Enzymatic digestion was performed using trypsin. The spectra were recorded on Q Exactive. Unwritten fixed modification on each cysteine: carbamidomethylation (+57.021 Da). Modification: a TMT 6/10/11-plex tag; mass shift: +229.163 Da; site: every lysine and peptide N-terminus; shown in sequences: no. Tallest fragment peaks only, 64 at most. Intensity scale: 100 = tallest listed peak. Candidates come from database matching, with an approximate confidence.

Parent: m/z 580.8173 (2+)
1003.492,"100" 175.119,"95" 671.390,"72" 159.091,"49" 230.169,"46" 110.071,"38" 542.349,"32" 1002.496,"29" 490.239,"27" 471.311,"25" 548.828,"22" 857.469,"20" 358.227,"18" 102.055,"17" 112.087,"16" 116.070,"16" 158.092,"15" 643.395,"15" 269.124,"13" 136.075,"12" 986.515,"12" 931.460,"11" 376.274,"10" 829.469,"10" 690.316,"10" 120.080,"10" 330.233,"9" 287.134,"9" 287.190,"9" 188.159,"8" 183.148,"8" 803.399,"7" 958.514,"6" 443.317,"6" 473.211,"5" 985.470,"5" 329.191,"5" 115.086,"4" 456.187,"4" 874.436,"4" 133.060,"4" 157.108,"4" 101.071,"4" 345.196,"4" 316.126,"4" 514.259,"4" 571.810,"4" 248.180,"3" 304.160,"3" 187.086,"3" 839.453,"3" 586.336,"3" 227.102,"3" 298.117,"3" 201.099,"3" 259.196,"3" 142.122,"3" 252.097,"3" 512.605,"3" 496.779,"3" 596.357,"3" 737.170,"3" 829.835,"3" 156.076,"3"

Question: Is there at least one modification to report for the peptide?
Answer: No, none.

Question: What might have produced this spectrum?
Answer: GAIAEWER (confidence 99%)

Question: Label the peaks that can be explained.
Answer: E immonium (102.06); R-NH3 immonium (112.09); y1-H2O (157.11); y1-NH3 (158.09); W immonium (159.09); y1 (175.12); whole tag (230.17); a1 (259.20); y2-NH3 (287.13); b1 (287.19); internal EW-H2O (298.12); y2 (304.16); internal EW (316.13); a2 (330.23); b2 (358.23); a3 (443.32); b3 (471.31); y3-NH3 (473.21); y3 (490.24); b4 (542.35); precursor-H2O++ (571.81); a5 (643.40); b5 (671.39); y5 (690.32); y6 (803.40); a6 (829.47); b6-H2O (839.45); b6 (857.47); y7 (874.44); a7 (958.51); b7 (986.52)